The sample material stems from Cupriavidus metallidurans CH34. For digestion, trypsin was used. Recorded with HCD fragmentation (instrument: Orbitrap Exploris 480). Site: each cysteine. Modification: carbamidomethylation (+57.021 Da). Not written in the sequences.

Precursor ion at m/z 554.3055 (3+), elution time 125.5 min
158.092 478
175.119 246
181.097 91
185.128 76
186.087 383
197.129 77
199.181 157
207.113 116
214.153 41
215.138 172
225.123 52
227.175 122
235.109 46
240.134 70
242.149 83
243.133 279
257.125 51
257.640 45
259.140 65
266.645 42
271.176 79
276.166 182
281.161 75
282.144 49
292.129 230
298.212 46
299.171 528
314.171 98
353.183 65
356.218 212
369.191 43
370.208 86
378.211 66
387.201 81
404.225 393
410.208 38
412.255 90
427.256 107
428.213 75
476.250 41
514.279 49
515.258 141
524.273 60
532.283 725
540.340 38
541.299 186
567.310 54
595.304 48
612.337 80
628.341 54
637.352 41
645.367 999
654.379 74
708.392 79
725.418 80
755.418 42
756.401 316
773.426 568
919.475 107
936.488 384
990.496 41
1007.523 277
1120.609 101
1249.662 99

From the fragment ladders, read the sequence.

The precursor m/z of 554.3055 at charge 3+ translates to a neutral mass of 1659.895 Da.

y ladder, read from the C-terminal end, beginning with water plus a proton (19.018):
y1 175.119: +156.101 = R
y2 276.166: +101.047 = T
y3 404.225: +128.059 = Q
y4 532.283: +128.058 = Q
y5 645.367: +113.084 = L/I
y6 773.426: +128.059 = Q
y7 936.488: +163.062 = Y
y8 1007.523: +71.035 = A
y9 1120.609: +113.086 = L/I
y10 1249.662: +129.053 = E
Spacing between the final y ion and MH+: 411.24 = residues left unassigned

Starting from a proton (1.007), the b series reads from the N-terminus:
b2 186.087: +185.080 = a gap that may be A + N, or G + Q (this step gives no order)
b3 299.171: +113.084 = L/I
b4 412.255: +113.084 = L/I
b5 541.299: +129.044 = E
b6 654.379: +113.080 = L/I
b7 725.418: +71.039 = A

These steps get as far as [185.080]LLELAYQLQQTR, leaving the gaps open. Mass does not tell L from I, so L stands for either.

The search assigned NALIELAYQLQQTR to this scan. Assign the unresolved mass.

- NA: calculated 185.080, observed 185.080
Peptide mass: 1659.894 Da (calculated).

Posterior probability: 99%
Ion assignments:
a2	158.092
y1	175.119
internal-AL	185.128
b2	186.087
internal-LI-CO	199.181
internal-AY-CO	207.113
internal-QL-CO	214.153
internal-IE-CO	215.138
internal-IE-H2O	225.123
internal-LI	227.175
internal-AY	235.109
internal-QL	242.149
internal-IE	243.133
internal-QQ	257.125
y4-H2O(2+)	257.640
y2-NH3	259.140
y4(2+)	266.645
a3	271.176
y2	276.166
b3-H2O	281.161
b3-NH3	282.144
internal-YQ	292.129
internal-ALI	298.212
b3	299.171
internal-ELA	314.171
internal-LIE	356.218
internal-QLQ	370.208
y6-H2O(2+)	378.211
y3-NH3	387.201
y3	404.225
b4	412.255
internal-ALIE	427.256
internal-LAYQ	476.250
y4-NH3	515.258
b5-NH3	524.273
y4	532.283
b5	541.299
y5-NH3	628.341
b6-NH3	637.352
y5	645.367
b6	654.379
b7-NH3	708.392
b7	725.418
y6-H2O	755.418
y6-NH3	756.401
y6	773.426
y7	936.488
y8-NH3	990.496
y8	1007.523
y9	1120.609
y10	1249.662